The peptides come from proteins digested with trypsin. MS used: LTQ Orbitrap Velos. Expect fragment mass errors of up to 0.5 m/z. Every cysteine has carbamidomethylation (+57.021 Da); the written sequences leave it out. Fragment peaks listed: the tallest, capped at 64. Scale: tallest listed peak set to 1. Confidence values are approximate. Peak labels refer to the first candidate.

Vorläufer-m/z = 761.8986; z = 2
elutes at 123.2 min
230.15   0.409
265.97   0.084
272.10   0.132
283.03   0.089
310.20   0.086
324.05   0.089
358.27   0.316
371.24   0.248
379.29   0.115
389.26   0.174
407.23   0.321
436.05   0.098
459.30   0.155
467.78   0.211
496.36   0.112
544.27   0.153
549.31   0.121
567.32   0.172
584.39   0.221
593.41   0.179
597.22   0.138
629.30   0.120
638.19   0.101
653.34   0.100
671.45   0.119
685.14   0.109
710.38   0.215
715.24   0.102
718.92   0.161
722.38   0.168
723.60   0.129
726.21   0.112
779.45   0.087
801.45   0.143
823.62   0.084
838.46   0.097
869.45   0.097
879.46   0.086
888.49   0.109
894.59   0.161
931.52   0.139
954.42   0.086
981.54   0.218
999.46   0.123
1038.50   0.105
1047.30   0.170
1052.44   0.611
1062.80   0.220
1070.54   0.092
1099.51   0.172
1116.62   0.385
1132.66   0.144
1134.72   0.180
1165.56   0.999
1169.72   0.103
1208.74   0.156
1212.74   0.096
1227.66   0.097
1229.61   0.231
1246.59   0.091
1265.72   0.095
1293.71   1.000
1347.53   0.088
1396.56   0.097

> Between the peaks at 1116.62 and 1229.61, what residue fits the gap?
Observed 112.99, residue mass 113.08, matched to leucine or isoleucine (L/I).

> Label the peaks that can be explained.
b11: 1293.71
b10: 1165.56
b9: 1052.44
y2: 230.15
y9: 1116.62
b4: 407.23
y3: 358.27
y10: 1229.61
y5: 584.39
b5: 593.41
b4-H2O: 389.26
y5-NH3: 567.32
y9-NH3: 1099.51
b6: 722.38
y7: 801.45
a4: 379.29
a11: 1265.72
b7: 779.45

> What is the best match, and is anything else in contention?
HGVIWEGCLLKPN - 99%

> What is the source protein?
Fructose-bisphosphate aldolase (C7DTJ5), residues 229 to 241; it is shared, with other genes numbering 3.

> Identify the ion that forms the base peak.
Peak m/z 1293.71 -> b11: the first 11 residues (HGVIWEGCLLK), charge 1+.

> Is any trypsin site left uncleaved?
It has none.